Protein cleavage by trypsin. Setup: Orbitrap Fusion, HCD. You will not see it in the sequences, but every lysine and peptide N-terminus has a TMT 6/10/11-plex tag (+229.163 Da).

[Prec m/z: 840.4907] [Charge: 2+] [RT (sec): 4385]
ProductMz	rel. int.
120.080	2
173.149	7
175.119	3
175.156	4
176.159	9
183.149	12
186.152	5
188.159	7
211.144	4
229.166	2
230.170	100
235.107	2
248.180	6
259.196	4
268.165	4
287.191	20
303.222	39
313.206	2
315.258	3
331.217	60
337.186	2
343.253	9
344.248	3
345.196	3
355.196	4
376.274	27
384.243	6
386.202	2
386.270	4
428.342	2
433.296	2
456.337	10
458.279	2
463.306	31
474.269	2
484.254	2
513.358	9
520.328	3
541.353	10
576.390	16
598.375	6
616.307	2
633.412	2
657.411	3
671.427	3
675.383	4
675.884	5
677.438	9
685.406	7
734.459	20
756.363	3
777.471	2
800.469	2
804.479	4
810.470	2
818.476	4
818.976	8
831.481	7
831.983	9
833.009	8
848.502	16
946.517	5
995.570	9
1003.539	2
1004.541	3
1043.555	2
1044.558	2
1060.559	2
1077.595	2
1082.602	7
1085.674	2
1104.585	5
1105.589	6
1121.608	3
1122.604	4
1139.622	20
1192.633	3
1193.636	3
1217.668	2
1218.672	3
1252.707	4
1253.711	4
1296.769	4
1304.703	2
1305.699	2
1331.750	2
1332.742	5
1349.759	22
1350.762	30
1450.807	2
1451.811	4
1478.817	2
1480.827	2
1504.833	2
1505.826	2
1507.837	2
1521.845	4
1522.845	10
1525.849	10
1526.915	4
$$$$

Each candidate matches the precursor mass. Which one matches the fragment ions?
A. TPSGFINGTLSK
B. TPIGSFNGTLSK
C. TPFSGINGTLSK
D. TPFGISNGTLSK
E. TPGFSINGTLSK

Best fit: B
In terms of matched b and y ions, the counts are 15 for A, 21 for B, 15 for C, 15 for D and 15 for E.

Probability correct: 0.99
Annotation:
230.170 → cleaved tag
331.217 → b1
303.222 → a1
463.306 → y2
1350.762 → y11 isotope
376.274 → y1
1349.759 → y11
734.459 → y5
1139.622 → y9
576.390 → y3
848.502 → y6
183.149 → internal-PI-CO
541.353 → b3
677.438 → y4
513.358 → a3
995.570 → y7
831.983 → p-H2O(2+) isotope
1082.602 → y8
685.406 → b5
831.481 → p-H2O(2+)
598.375 → b4
1105.589 → b9 isotope
675.884 → y11(2+) isotope
1104.585 → b9
946.517 → b7
1332.742 → y11-NH3
268.165 → internal-PIG
675.383 → y11(2+)
1253.711 → y10 isotope
355.196 → internal-PIGS
211.144 → internal-PI
1252.707 → y10
1122.604 → y9-NH3
657.411 → a5
1121.608 → y9-H2O
1218.672 → b10 isotope
1331.750 → y11-H2O
1003.539 → b8
1305.699 → b11 isotope
1217.668 → b10
616.307 → internal-PIGSFN
120.080 → Imm-F
1304.703 → b11
386.202 → internal-NGTL
235.107 → internal-SF